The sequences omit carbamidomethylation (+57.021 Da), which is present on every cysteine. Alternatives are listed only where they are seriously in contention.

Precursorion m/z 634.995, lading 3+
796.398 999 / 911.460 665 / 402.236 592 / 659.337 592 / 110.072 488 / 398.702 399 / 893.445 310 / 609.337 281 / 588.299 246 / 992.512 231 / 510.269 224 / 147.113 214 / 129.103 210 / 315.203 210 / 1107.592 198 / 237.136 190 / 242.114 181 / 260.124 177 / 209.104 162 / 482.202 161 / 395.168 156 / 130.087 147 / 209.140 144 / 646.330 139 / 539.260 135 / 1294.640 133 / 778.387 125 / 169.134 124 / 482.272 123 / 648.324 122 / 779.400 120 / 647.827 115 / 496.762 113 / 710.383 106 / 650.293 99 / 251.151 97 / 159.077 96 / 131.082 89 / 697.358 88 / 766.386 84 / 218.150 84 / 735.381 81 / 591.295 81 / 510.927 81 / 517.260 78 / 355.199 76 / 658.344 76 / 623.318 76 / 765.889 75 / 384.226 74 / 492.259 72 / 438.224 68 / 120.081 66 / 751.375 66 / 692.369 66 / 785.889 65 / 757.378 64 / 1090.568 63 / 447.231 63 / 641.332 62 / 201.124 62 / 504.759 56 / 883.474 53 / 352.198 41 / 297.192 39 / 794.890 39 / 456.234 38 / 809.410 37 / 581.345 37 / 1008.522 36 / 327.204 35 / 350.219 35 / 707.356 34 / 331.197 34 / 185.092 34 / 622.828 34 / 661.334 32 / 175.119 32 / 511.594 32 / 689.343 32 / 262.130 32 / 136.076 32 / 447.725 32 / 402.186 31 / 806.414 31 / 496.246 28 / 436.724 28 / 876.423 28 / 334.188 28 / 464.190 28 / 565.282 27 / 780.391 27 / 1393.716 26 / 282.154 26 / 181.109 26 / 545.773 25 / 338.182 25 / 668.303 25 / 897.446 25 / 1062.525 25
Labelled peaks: 796.398 [y8], 911.460 [b9], 402.236 [y4], 659.337 [y7], 110.072 [imm(H)], 398.702 [y8^2], 893.445 [b9-H2O], 609.337 [b6], 588.299 [y6], 992.512 [y10], 510.269 [b5], 147.113 [y1], 129.103 [y1-H2O], 315.203 [y3], 1107.592 [b11], 237.136 [HV internal], 242.114 [b3-H2O], 260.124 [b3], 209.104 [HA internal], 395.168 [HAAD internal], 130.087 [y1-NH3], 209.140 [HV-CO internal], 1294.640 [y13], 778.387 [y8-H2O], 482.272 [a5], 648.324 [y13^2+i], 779.400 [b8-H2O], 647.827 [y13^2], 496.762 [y10^2], 710.383 [b7], 251.151 [LH internal], 159.077 [b2], 131.082 [a2], 697.358 [y14^2], 766.386 [y15^2+i], 218.150 [y2], 517.260 [y5], 355.199 [b4-H2O], 658.344 [b13^2], 765.889 [y15^2], 384.226 [y4-H2O], 492.259 [b5-H2O], 751.375 [b15^2], 692.369 [b7-H2O], 785.889 [b16-H2O^2], 757.378 [y15-NH3^2], 447.231 [b9-H2O^2], 641.332 [y7-H2O], 201.124 [y2-NH3], 504.759 [b10^2], 352.198 [TLH internal], 297.192 [y3-H2O], 794.890 [b16^2], 456.234 [b9^2], 581.345 [a6], 1008.522 [b10], 350.219 [LHV internal], 185.092 [SP internal], 622.828 [b12^2], 447.725 [b9-NH3^2], 496.246 [b10-NH3^2], 334.188 [PVH internal], 1393.716 [y14], 181.109 [HA-CO internal], 338.182 [HVT internal]
First choice: SATLHVTSNPVHAADSPAK, almost certain
Modified residues: none
Elemental formula: C81H131N25O28
Theoretical neutral mass: 1901.9595 Da
Matched intensity: 84%
Backbone bonds with an ion: 16 of 18
From protein: Nuclear factor related to kappa-B-binding protein (NFRKB, Q6P4R8)
Location: 1007-1025
Observed mass: 1901.963 Da

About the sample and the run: The sample was taken from Homo sapiens. Fragmented using HCD.